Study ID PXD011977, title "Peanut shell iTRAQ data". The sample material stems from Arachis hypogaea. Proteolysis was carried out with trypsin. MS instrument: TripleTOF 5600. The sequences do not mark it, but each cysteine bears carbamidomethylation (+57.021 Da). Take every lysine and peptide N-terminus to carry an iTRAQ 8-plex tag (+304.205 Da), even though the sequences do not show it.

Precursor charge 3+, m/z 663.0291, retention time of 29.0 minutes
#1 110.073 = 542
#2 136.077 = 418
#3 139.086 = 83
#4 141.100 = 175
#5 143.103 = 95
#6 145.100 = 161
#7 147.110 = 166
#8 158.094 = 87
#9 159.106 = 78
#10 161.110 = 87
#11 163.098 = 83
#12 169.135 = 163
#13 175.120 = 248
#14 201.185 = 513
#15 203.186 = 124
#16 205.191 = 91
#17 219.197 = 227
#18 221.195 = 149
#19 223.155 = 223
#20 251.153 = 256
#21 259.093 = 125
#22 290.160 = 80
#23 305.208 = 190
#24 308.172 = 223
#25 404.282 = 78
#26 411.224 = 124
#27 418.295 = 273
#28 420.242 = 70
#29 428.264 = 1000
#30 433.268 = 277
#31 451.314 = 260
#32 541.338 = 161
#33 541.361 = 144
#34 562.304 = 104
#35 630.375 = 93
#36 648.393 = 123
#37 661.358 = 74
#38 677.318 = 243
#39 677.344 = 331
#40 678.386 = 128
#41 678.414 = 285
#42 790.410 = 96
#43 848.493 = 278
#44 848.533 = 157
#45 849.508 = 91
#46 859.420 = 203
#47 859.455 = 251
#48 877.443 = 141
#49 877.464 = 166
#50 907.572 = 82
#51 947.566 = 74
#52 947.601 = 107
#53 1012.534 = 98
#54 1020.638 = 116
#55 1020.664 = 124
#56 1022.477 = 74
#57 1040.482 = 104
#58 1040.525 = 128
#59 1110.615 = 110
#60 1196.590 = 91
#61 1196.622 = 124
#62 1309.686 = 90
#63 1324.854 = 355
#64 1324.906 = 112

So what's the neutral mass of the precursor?
Mass (neutral) 1986.065 Da, computed as (m/z − 1.00728) × 3.

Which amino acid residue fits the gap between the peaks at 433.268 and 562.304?
With a residue mass of 129.043, glutamate (E) matches the gap of 129.036.

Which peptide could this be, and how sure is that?
QEDLSYVGIHIPVGR
Chance of being right: 0.99

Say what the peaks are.
- imm(H), 110.07
- imm(Y), 136.08
- y1-NH3, 158.09
- y1, 175.12
- internal-GIH, 308.17
- y4, 428.26
- b1, 433.27
- y5, 541.34
- b2, 562.30
- b3, 677.34
- y6, 678.41
- b4, 790.41
- b5-H2O, 859.46
- b5, 877.46
- y9, 947.57
- a6, 1012.53
- b6, 1040.53
- b8, 1196.62
- b9, 1309.69

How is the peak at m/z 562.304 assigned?
m/z 562.304: b2, the first 2 residues (QE), charge 1+.

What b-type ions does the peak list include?
b1, b2, b3, b4, b5, b6, b8 and b9.

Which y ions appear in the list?
y1, y4, y5, y6 and y9.

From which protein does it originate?
Ferredoxin--nitrite reductase, chloroplastic (Ahy_A10g049385, A0A445B721), residues 392 to 406.